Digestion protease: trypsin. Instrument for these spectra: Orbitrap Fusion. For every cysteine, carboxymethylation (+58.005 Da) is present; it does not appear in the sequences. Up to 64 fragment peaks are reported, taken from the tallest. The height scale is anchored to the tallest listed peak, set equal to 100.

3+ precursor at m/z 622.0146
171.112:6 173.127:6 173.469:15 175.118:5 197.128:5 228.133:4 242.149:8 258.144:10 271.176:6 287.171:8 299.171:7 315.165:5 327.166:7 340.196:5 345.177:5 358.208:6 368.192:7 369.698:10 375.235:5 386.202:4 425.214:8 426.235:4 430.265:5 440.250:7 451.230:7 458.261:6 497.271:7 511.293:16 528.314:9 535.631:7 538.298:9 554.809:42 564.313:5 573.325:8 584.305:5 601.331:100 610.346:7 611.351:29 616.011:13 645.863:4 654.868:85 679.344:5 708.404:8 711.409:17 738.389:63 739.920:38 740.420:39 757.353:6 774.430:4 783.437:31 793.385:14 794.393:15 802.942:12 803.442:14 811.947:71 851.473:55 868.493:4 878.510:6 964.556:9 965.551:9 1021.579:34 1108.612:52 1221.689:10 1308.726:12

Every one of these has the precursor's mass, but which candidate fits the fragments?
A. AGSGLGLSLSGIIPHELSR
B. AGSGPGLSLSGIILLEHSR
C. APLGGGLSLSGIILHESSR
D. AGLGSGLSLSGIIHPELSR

Final answer: D, AGLGSGLSLSGIIHPELSR. Totals of matched b and y ions: 19 for A, 2 for B, 1 for C and 23 for D.

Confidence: secure
Fragment matches:
ion	m/z
y5	601.33
y12++	654.87
y16++	811.95
y6	738.39
y7	851.47
y10	1108.61
y10++	554.81
y14++ iso1	740.42
y14++	739.92
y9	1021.58
y15++	783.44
y11++	611.35
y13++	711.41
y9++	511.29
y16-H2O++ iso1	803.44
precursor-H2O+++	616.01
y12	1308.73
y16-H2O++	802.94
y11	1221.69
LGS internal	258.14
y6++	369.70
y8 iso1	965.55
b7-H2O	538.30
y8	964.56
b3	242.15
b6-H2O	425.21
b4	299.17
b5-H2O	368.19
y3-NH3	358.21
a4	271.18
GL internal	171.11
y3	375.24
GLGS internal	315.17
y1	175.12
y5-NH3	584.31
SGLS internal	345.18
y12-H2O++	645.86
GLG internal	228.13
y17++	868.49
y15-H2O++	774.43
b5	386.20